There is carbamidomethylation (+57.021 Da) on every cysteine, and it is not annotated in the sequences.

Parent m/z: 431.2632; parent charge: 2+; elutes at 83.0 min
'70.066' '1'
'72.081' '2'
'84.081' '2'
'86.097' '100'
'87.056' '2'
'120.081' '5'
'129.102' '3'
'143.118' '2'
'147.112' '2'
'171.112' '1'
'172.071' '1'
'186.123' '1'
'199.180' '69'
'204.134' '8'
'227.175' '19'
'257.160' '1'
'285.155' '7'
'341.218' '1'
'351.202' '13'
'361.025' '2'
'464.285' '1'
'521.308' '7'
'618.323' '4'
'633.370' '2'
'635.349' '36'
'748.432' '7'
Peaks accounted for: 147.112 y1 +K | 204.134 y2 +G | 351.202 y3 +F | 464.285 y4 +L | 521.308 y5 +G | 635.349 y6 +N | 748.432 y7 +L | 227.175 b2 +LL | 341.218 b3 +N | 129.102 y1-H2O | 186.123 y2-H2O | 618.323 y6-NH3 | 199.180 a2 | 143.118 GL-CO internal | 171.112 GL internal | 172.071 NG internal | 285.155 LNG internal | 84.081 imm K-NH3 | 86.097 imm L/I | 87.056 imm N | 120.081 imm F
Best match: LLNGLFGK
Certainty: confident, 99%
Precursor error: -0.2 ppm
Explained intensity: 97%
Bond coverage: 7 of 7
Source protein: ADP-ribosylation factor (CNAG_03251, J9VPU1)
Location: 8-15
Order taken from the database: none

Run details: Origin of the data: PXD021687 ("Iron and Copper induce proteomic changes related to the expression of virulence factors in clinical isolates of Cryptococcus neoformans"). The sample derives from Cryptococcus neoformans VNI. Sample details: strain: clinical isolate 2807 (VNI); material: cytoplasmic protein extract of yeast cells; medium: minimal medium. The peptides result from digestion with trypsin. The peptides were measured on Q Exactive HF.